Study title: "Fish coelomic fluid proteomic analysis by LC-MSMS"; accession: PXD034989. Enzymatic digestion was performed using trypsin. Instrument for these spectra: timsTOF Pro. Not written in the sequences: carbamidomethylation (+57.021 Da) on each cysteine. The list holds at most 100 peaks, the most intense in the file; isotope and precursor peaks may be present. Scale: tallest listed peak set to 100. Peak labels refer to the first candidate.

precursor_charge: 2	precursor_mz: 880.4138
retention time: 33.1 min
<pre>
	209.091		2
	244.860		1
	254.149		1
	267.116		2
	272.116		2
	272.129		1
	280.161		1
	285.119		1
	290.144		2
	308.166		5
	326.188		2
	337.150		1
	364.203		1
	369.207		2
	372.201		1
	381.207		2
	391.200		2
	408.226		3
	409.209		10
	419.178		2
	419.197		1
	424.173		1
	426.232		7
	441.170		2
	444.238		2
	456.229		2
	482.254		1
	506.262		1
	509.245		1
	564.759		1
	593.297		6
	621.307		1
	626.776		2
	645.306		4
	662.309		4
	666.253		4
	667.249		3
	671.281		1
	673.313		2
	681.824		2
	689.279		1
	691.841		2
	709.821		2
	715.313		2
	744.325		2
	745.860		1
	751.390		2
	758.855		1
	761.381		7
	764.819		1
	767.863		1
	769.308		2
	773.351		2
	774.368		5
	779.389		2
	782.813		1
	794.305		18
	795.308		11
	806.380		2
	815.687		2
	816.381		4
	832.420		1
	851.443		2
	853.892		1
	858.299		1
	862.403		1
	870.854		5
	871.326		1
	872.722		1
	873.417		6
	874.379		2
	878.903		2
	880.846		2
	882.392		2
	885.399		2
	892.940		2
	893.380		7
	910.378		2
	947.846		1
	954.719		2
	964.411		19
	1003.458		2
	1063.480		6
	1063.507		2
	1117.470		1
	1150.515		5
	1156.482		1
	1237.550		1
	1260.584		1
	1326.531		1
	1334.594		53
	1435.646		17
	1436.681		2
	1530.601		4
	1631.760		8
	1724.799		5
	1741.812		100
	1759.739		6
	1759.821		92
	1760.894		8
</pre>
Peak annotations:
290.144: y2 +DR
666.253: y5 +CSE
794.305: y6 +Q
893.380: y7 +V
964.411: y8 +A
1063.480: y9 +V
1150.515: y10 +S
1237.550: y11 +S
1334.594: y12 +P
1435.646: y13 +T
767.863: y14++ +V
1631.760: y15 +P
816.381: y15++
426.232: b4
272.129: y2-H2O
709.821: y13-NH3++
758.855: y14-H2O++
209.091: b2-NH3
408.226: b4-H2O
409.209: b4-NH3
506.262: b5-NH3
593.297: b6-NH3
779.389: b8-NH3
1759.821: prec
795.308: y6 isotope
Matches:
- QPVTPSSVAVQCSEDR (prob. 99%)
Modifications: only the fixed ones; Monoisotopic mass: 1758.8207 Da; Share of listed intensity explained: 52%; Observed mass: 1758.813 Da